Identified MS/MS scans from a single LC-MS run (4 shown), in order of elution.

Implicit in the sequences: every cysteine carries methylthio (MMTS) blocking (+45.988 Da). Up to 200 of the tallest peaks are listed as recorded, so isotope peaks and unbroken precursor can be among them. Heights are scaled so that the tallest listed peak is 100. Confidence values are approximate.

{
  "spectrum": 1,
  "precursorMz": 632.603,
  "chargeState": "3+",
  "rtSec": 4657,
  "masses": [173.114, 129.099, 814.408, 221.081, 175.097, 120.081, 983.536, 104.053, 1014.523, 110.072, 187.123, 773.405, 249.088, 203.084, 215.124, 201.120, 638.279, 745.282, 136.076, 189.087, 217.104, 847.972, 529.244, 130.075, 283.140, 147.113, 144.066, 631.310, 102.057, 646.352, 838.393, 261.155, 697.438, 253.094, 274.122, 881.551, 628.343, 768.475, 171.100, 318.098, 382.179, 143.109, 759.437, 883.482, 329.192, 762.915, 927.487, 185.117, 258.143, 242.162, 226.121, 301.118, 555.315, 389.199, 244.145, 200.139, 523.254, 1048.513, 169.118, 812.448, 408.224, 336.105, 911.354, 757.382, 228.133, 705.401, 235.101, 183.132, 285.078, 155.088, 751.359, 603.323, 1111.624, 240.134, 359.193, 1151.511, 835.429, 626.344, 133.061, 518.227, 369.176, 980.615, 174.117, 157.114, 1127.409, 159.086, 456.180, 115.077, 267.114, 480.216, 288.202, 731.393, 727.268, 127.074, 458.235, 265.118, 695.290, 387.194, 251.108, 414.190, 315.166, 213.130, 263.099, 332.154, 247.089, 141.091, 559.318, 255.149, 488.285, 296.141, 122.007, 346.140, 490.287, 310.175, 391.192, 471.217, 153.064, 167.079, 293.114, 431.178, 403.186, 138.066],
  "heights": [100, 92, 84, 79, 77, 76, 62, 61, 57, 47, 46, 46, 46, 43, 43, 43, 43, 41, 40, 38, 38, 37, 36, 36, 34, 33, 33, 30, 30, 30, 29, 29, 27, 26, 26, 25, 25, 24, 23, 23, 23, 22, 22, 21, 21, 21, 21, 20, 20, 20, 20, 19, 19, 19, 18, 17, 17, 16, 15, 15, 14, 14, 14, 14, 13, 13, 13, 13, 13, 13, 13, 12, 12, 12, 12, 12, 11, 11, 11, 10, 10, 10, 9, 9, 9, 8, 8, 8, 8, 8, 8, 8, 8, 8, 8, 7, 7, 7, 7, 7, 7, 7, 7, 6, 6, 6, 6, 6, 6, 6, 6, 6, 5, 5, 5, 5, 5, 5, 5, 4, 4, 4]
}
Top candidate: DTFEHDPSESLDDFNK (99%)
Modified residues: none | Calculated mass: 1894.7857 Da | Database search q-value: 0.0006
Marked peaks:
mz,ion
102.06,imm(E)
110.07,imm(H)
120.08,imm(F)
147.11,y1
189.09,a2
261.16,y2
346.14,b3-H2O
391.19,y3-NH3
408.22,y3
456.18,b8-H2O++
523.25,y4
638.28,y5
727.27,b6-H2O
745.28,b6
751.36,y6
838.39,y7
911.35,b8-H2O
1127.41,b10-H2O
1151.51,y10
Further peaks fit a co-eluting peptide: CVSLGEVAEGPR, charge 2, m/z 631.80; its peaks: y3 329.19, b3 336.11, y4 458.24, y6 628.34, y7 757.38, y8 814.41, y9 927.49, y10 1014.52

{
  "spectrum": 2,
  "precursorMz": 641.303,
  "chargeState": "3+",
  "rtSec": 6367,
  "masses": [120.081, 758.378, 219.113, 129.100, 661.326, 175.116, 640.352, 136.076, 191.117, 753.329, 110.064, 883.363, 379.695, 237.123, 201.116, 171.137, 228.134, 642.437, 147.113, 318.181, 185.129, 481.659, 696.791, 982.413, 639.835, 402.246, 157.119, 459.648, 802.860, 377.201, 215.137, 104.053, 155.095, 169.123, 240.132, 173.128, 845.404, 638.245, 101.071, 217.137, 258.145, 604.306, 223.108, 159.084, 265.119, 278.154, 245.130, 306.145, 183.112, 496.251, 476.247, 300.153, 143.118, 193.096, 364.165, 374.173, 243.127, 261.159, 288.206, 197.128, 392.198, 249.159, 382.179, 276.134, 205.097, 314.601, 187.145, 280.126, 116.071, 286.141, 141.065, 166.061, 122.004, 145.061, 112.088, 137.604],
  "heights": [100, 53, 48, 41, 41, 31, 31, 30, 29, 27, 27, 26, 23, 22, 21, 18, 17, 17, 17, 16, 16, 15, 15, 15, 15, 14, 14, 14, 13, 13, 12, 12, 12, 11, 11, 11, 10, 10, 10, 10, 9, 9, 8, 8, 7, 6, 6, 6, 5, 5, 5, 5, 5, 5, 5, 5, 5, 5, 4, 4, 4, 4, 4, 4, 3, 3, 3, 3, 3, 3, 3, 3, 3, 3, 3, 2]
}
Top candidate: FAVVITDGHVTGSPCGGMK (99%)
Modified residues: only the fixed ones | Calculated mass: 1920.8896 Da | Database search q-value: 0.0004
Marked peaks:
mz,ion
104.05,imm(M)
120.08,imm(F)
147.11,y1
191.12,a2
219.11,b2
240.13,int VTG-H2O
258.15,int VTG
278.15,y2
318.18,b3
392.20,y4
638.25,y6
696.79,y14++
753.33,y15++
802.86,y16++
982.41,y10

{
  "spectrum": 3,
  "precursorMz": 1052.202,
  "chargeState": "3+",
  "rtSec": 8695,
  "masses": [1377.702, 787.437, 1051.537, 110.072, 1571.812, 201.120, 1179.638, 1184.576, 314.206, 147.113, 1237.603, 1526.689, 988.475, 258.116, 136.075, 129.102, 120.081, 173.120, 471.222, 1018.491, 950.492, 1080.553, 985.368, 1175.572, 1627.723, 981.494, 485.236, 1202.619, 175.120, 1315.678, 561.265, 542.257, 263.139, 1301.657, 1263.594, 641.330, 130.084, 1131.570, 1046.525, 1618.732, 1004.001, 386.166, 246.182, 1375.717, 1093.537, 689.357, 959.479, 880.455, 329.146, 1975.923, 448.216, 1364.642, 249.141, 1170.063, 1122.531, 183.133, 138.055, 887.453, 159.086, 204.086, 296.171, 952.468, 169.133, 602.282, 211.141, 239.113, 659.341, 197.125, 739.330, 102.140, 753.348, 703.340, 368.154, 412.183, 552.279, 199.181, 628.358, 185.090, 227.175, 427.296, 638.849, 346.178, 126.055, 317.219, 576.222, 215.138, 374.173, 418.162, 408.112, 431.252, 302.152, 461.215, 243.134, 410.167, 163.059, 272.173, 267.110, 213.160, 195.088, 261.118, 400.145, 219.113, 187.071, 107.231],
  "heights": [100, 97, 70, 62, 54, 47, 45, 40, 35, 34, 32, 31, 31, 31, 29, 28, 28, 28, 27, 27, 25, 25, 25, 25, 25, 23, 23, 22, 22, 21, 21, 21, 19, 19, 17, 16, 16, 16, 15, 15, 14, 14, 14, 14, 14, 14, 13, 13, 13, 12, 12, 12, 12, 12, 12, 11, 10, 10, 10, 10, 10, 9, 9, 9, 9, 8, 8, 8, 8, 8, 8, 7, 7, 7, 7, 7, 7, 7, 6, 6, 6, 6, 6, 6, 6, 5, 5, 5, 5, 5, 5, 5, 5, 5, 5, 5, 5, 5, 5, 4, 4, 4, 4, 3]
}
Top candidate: SILLNSHTDVVPVFEEHWTYPPFEAVK (99%)
Modified residues: none | Calculated mass: 3153.5811 Da | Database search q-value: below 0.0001
Marked peaks:
mz,ion
110.07,imm(H)
120.08,imm(F)
129.10,y1-H2O
130.08,y1-NH3
136.08,imm(Y)
147.11,y1
201.12,b2
246.18,y2
314.21,b3
317.22,y3
427.30,b4
471.22,int PPFE
542.26,int PPFEA
602.28,int PVFEE
628.36,b6
638.85,b12++
787.44,y7
950.49,y8
959.48,b17++
981.49,b9
988.48,y16++
1046.53,precursor-NH3+++
1080.55,b10
1175.57,b20-H2O++
1179.64,b11
1184.58,b20++
1237.60,y10
1364.64,y23++
1975.92,y16

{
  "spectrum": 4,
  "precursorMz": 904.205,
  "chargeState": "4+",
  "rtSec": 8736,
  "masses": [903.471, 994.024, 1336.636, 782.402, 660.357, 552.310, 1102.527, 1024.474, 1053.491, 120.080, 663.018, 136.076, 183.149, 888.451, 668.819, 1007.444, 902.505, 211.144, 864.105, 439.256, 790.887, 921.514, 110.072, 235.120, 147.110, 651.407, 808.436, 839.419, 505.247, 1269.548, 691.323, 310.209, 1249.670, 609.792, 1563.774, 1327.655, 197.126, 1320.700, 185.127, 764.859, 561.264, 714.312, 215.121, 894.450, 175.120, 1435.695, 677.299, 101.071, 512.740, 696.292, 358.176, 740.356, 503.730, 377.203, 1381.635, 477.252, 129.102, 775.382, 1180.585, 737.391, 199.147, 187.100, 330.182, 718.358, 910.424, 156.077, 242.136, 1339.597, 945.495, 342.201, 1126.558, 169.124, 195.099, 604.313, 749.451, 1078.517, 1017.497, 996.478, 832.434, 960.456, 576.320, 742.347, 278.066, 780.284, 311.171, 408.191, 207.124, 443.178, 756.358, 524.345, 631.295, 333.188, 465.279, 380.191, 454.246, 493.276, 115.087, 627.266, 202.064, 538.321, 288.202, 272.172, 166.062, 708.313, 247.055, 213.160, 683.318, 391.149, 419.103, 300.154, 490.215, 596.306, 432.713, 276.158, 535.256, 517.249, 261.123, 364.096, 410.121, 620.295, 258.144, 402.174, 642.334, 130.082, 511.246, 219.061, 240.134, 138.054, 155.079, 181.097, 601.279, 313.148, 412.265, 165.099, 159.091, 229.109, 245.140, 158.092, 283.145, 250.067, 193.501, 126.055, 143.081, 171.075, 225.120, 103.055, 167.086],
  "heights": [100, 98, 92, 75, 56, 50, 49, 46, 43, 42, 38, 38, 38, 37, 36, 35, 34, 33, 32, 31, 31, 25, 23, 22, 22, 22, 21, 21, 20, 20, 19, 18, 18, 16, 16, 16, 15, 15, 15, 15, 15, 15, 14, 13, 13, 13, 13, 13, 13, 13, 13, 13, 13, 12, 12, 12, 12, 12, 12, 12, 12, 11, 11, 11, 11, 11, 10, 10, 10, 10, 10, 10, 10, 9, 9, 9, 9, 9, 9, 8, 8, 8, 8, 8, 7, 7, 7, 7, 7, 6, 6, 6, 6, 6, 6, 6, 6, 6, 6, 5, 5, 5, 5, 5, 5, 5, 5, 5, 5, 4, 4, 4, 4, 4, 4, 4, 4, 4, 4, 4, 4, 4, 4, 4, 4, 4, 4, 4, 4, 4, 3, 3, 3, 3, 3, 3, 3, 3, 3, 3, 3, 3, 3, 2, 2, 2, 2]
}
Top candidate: QCIVSHPVNPPYFVPLVEIVPHPETDPSVTEK (99%)
Modified residues: only the fixed ones | Calculated mass: 3612.7997 Da | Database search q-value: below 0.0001
Marked peaks:
mz,ion
101.07,a1
110.07,imm(H)
120.08,imm(F)
129.10,y1-H2O
136.08,imm(Y)
147.11,y1
183.15,int PL-CO
207.12,int HP-CO
211.14,int PL
213.16,int IV
235.12,int HP
250.07,a2
258.14,y2-H2O
261.12,int PY
276.16,y2
278.07,b2
311.17,int PVN
342.20,int LVE
358.18,int PPY
377.20,y3
391.15,b3
408.19,int PYF
439.26,int PLVE
443.18,int PETD
490.22,b4
503.73,b9-H2O++
505.25,int PPYF
512.74,b9++
561.26,b10++
601.28,b11-NH3++
604.31,int PPYFV
609.79,b11++
620.30,y11++
627.27,int PETDPS
642.33,y6-H2O
651.41,int PLVEIV
660.36,y6
663.02,y18+++
668.82,y12++
691.32,b12++
696.29,b6-H2O
714.31,b6
718.36,y13++
764.86,b13++
775.38,y7
839.42,y15++
864.11,y23+++
910.42,b8
945.50,y17++
994.02,y18++
996.48,a9
1007.44,b9-NH3
1024.47,b9
1102.53,y10
1336.64,y12
1381.64,b12
1435.70,y13

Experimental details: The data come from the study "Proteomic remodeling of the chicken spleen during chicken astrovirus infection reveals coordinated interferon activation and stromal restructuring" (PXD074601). Derived from Gallus gallus. Recorded for this sample: strain: specific-pathogen-free White Leghorn; material: spleen; time: 4 days post-infection. Proteolytic enzyme: trypsin. What were the spectra measured on? Q Exactive.